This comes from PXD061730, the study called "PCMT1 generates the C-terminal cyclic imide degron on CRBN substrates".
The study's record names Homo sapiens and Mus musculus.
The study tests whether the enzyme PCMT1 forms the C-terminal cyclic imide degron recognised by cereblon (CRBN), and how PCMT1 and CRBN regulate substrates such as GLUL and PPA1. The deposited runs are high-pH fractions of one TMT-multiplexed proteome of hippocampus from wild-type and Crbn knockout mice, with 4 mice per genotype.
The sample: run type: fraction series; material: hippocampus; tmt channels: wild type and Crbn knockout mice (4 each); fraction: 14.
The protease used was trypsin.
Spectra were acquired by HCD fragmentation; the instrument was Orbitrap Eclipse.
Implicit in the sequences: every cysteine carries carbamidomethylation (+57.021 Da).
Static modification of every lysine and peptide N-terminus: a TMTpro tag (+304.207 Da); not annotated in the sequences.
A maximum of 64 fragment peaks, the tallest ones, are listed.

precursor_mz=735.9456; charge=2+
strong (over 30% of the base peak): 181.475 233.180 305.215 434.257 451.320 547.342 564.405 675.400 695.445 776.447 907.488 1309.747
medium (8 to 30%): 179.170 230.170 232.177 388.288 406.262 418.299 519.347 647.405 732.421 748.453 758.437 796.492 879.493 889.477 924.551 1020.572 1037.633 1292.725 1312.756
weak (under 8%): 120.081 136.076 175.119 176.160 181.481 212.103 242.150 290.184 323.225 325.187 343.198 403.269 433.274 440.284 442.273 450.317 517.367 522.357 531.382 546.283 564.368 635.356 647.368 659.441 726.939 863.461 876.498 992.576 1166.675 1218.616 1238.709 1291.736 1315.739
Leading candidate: ELQTMLK
Match probability: 0.99
Elemental formula: C53[13C]14H117N11[15N]4O18S
Monoisotopic mass: 1469.8773 Da
Explained intensity: 65%
Backbone bonds with an ion: 6 of 6
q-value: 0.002
Observed mass: 1469.877 Da
Annotated peaks: {"434.257": "b1", "451.320": "y1", "675.400": "b3", "776.447": "b4", "547.342": "b2", "305.215": "cleaved tag", "564.405": "y2", "907.488": "b5", "695.445": "y3", "796.492": "y4", "1020.572": "b6", "406.262": "a1", "647.405": "a3", "1037.633": "y6", "758.437": "b4-H2O", "889.477": "b5-H2O", "519.347": "a2", "879.493": "a5", "924.551": "y5", "748.453": "a4", "242.150": "LQ internal", "992.576": "a6", "325.187": "LQT-H2O internal", "726.939": "prec-H2O^2+", "343.198": "LQT internal"}